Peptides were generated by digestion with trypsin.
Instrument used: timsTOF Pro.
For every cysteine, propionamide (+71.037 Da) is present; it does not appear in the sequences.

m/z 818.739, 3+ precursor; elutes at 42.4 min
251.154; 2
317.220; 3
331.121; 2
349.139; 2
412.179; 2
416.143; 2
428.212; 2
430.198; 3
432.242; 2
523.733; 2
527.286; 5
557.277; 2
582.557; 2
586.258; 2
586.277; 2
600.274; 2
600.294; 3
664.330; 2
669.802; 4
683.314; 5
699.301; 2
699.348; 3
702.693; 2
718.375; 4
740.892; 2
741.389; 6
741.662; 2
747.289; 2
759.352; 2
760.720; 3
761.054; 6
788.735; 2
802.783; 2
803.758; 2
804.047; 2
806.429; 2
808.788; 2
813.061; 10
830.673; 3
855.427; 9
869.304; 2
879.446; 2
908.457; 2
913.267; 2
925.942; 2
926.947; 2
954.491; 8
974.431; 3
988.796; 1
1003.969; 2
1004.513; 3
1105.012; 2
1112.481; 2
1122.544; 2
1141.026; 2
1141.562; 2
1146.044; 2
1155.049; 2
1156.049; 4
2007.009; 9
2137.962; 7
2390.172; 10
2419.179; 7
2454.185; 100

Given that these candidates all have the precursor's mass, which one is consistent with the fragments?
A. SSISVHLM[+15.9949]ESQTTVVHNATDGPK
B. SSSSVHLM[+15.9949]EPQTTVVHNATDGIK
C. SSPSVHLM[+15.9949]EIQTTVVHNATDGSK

Answer: B, SSSSVHLM[+15.9949]EPQTTVVHNATDGIK. Per candidate, the matched b and y ions number 0 for A, 14 for B and 1 for C.

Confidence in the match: 99%
Ions assigned: 317.220 -> y3, 331.121 -> b4-H2O, 349.139 -> b4, 428.212 -> y8^2, 430.198 -> b5-H2O, 432.242 -> y4, 527.286 -> y10^2, 600.274 -> b11^2, 718.375 -> y7, 740.892 -> y14^2, 760.720 -> y21^3, 761.054 -> y21^3 M+1, 813.061 -> prec-NH3^3, 855.427 -> y8, 925.942 -> b17^2, 926.947 -> y17-NH3^2, 954.491 -> y9, 974.431 -> b9, 1146.044 -> b22-NH3^2, 2007.009 -> y18, 2137.962 -> b20, 2454.185 -> prec